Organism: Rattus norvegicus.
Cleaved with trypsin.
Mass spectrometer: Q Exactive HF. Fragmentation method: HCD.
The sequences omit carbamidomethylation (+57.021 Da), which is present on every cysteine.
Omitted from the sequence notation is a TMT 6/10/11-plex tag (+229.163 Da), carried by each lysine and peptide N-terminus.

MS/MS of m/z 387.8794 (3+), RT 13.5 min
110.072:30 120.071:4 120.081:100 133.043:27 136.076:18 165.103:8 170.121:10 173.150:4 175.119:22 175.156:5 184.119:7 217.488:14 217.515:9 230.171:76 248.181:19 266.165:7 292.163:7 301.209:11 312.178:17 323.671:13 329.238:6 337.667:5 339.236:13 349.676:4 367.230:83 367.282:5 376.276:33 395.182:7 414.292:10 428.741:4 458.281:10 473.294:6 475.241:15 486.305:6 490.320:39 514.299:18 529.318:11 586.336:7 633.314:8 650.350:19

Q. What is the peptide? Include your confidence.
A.
1. AIN(deam)GTYHR: almost certain, 99%

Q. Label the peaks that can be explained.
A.
| m/z | ion |
|---|---|
| 175.119 | y1 |
| 312.178 | y2 |
| 475.241 | y3 |
| 633.314 | y5 |
| 301.209 | b1 |
| 414.292 | b2 |
| 529.318 | b3 |
| 586.336 | b4 |
| 110.072 | H immonium |
| 136.076 | Y immonium |
| 230.171 | tag ion |

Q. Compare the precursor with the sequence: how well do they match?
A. By calculation the m/z is 387.8786, which means an error of +1.9 ppm.

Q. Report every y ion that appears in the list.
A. y1, y2, y3 and y5.

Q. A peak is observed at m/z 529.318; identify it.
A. m/z 529.318 is labelled b3, which refers to the first 3 residues (AIN), charge 1+.

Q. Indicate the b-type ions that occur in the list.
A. b1, b2, b3 and b4.